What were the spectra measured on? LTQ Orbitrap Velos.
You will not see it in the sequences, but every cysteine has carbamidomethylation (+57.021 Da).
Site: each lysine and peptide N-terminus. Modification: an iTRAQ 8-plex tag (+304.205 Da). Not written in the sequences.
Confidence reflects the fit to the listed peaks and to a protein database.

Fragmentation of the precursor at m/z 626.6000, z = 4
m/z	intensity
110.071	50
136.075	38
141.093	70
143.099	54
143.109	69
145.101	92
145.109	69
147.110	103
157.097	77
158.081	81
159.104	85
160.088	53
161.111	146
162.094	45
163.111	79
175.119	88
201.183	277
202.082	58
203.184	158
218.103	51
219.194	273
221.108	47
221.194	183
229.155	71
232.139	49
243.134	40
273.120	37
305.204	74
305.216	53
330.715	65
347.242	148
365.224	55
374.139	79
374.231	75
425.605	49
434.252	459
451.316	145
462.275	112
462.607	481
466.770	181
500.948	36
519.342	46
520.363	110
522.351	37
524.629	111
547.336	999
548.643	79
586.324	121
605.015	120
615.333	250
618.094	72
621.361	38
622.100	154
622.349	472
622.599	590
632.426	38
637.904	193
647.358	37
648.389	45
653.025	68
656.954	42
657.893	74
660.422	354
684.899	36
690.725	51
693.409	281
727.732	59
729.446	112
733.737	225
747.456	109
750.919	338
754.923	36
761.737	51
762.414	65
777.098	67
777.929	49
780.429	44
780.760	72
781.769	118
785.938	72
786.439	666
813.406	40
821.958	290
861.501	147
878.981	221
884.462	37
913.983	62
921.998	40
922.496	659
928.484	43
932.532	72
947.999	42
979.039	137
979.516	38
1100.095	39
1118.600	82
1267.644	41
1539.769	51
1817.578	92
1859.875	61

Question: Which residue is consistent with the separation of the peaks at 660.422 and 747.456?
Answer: The match is serine (S): gap 87.034, residue mass 87.032.

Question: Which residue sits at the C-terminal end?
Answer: Arginine (R).

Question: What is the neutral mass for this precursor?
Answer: Mass (neutral) 2502.371 Da, computed as (m/z − 1.00728) × 4.

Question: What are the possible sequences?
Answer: ELISNAADACDKKR (99%)

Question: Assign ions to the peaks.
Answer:
* 175.119 = y1
* 202.082 = internal-SN
* 273.120 = internal-SNA
* 305.216 = whole tag
* 347.242 = y3+++
* 434.252 = b1
* 462.607 = y6+++
* 500.948 = y7+++
* 519.342 = a2
* 520.363 = y3++
* 524.629 = y8+++
* 547.336 = b2
* 586.324 = y10+++
* 615.333 = y11+++
* 622.100 = parent-H2O++++
* 622.349 = parent-NH3++++
* 622.599 = parent-NH3++++ 13C
* 632.426 = a3
* 653.025 = y12+++
* 657.893 = y5++
* 660.422 = b3
* 684.899 = y6-NH3++
* 690.725 = y13+++
* 693.409 = y6++
* 729.446 = b4-H2O
* 747.456 = b4
* 750.919 = y7++
* 777.098 = b13+++
* 777.929 = y8-NH3++
* 786.439 = y8++
* 821.958 = y9++
* 861.501 = b5
* 878.981 = y10++
* 913.983 = y11-NH3++
* 922.496 = y11++
* 932.532 = b6
* 979.039 = y12++
* 1118.600 = b8

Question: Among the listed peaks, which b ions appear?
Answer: b1, b2, b3, b4, b5, b6, b8 and b13.